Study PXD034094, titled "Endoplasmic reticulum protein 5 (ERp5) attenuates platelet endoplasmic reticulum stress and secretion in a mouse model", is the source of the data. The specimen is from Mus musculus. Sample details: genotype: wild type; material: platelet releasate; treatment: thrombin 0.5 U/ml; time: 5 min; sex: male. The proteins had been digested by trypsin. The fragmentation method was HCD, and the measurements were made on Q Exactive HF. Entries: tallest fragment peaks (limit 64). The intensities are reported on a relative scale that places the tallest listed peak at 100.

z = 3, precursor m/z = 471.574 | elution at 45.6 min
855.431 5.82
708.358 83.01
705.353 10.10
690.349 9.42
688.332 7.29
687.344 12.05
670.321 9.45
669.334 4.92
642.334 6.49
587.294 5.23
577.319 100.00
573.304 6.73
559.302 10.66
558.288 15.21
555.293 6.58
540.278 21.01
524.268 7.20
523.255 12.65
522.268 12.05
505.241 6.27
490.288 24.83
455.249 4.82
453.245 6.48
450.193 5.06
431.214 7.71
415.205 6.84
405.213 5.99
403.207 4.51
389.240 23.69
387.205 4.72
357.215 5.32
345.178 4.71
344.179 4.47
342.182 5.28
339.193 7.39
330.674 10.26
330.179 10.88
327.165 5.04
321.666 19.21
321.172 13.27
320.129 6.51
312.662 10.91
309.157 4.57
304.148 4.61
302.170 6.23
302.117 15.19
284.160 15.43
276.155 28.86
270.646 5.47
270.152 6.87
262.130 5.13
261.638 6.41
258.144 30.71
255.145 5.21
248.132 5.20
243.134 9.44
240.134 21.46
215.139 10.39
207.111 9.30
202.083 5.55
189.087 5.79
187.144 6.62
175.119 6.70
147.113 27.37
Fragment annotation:
  147.11 y1
  187.14 internal TL-CO
  189.09 internal ST
  202.08 internal NS
  215.14 internal TL
  240.13 b2-H2O
  243.13 internal LE
  258.14 b2
  276.16 y2
  284.16 internal STL-H2O
  302.12 internal MST-H2O
  302.17 internal STL
  320.13 internal MST
  344.18 b6-H2O 2+
  357.22 b3
  389.24 y3
  431.21 internal STLE
  453.25 b4-H2O
  490.29 y4
  540.28 b5-H2O
  558.29 b5
  577.32 y5
  642.33 y11 2+
  687.34 b6-H2O
  688.33 b6-NH3
  690.35 y6-H2O
  705.35 b6
  708.36 y6
  855.43 y7
Top hit: EKVNSFMSTLEK 99%
PTMs: none | Calculated mass: 1411.7017 Da | Explained intensity: 67% | Bond coverage: 10 of 11 | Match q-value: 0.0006 | From protein: Apolipoprotein A-IV (Apoa4, P06728) | Protein positions: 349-360 | Order not shown by the fragments: N4-S5